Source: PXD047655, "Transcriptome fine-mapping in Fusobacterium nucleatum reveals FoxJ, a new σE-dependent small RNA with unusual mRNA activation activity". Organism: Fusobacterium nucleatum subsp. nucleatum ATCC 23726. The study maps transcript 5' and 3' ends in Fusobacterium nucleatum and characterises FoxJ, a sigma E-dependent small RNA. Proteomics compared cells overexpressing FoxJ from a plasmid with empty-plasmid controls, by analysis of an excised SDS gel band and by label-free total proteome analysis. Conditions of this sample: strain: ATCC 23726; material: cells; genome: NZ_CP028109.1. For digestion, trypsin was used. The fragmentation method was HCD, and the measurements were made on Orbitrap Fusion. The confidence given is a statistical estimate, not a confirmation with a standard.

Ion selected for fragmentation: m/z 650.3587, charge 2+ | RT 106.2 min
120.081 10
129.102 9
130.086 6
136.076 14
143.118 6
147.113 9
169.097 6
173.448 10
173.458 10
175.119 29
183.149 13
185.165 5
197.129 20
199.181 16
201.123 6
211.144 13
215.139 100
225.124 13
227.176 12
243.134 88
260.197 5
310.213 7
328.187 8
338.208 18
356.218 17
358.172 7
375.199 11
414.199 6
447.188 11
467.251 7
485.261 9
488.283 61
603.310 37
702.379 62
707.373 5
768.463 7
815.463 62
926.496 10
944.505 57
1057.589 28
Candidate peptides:
#1 ELLEIVDLAER (good, 90%)
Modified residues: none
Molecular formula: C57H98N14O20
Precursor mass error: -4.1 ppm
Explained intensity: 79%
Protein: ABC transporter, ATP-binding protein (lolD, D5RAJ1)
Position in protein: 129-139
Protein's organism: Fusobacterium nucleatum
Fragment annotation: y1 175.119, y3 375.199, y4 488.283, y5 603.310, y6 702.379, y7 815.463, y8 944.505, y9 1057.589, b2 243.134, b3 356.218, b4 485.261, y3-NH3 358.172, y8-H2O 926.496, b2-H2O 225.124, b3-H2O 338.208, b4-H2O 467.251, a2 215.139, int. LL-CO 199.181, int. LL 227.176, int. IVD 328.187